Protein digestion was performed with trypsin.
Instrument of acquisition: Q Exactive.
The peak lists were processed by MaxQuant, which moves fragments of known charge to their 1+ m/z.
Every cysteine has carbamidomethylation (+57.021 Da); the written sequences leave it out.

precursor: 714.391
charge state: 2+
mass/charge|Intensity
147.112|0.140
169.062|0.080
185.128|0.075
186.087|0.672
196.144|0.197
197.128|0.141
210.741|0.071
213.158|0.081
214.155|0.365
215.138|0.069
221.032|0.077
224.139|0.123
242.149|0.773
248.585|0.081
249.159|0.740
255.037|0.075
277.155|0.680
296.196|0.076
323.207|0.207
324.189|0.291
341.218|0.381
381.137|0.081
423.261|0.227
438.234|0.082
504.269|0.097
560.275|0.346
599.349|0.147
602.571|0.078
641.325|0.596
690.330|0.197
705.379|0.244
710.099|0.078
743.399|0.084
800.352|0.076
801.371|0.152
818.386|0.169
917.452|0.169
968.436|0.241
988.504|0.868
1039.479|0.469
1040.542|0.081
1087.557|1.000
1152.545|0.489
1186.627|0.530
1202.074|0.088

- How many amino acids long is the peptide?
  It has 13 residues.

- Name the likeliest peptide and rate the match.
  QLVVAVQGEEEVK - 0.99

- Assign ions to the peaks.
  {"y1": 147.112, "int(QG)": 186.087, "int(LV)": 213.158, "a2": 214.155, "b2-H2O": 224.139, "b2": 242.149, "b3-H2O": 323.207, "b3-NH3": 324.189, "b3": 341.218, "b4-NH3": 423.261, "y4": 504.269, "y6": 690.330, "precursor-H2O++": 705.379, "y7": 818.386, "y8": 917.452, "y9": 988.504, "y10": 1087.557, "y11": 1186.627}

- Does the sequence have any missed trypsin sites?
  None present.

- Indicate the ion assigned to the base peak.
  It is y10 at m/z 1087.557: the last 10 residues (VAVQGEEEVK), charge 1+.